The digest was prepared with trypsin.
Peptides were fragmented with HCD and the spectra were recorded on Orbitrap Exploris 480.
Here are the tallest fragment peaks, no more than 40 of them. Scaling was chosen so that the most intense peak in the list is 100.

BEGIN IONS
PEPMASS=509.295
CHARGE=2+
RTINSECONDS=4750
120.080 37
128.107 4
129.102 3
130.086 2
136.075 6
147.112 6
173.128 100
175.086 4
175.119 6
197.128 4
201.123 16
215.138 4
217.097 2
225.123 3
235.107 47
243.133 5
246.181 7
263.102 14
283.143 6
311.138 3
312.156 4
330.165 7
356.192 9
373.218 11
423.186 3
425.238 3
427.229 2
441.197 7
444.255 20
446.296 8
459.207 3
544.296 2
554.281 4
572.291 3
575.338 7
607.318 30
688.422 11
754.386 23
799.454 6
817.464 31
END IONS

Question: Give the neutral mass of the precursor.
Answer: The calculation (m/z − 1.00728) × 2 returns 1016.575 Da.

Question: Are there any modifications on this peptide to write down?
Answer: Nope.

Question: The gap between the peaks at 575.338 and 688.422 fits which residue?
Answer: The two peaks differ by 113.084; this matches leucine or isoleucine (L/I), residue mass 113.084.

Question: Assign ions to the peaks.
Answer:
147.11 → y1
246.18 → y2
446.30 → y4
575.34 → y5
688.42 → y6
817.46 → y7
201.12 → b2
330.17 → b3
572.29 → b5
129.10 → y1-H2O
130.09 → y1-NH3
215.14 → y4-NH3 2+
799.45 → y7-H2O
312.16 → b3-H2O
425.24 → b4-H2O
554.28 → b5-H2O
173.13 → a2
544.30 → a5
225.12 → IE-H2O internal
243.13 → IE internal
459.21 → ELES internal

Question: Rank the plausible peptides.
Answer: SIELESLVK (prob. 99%)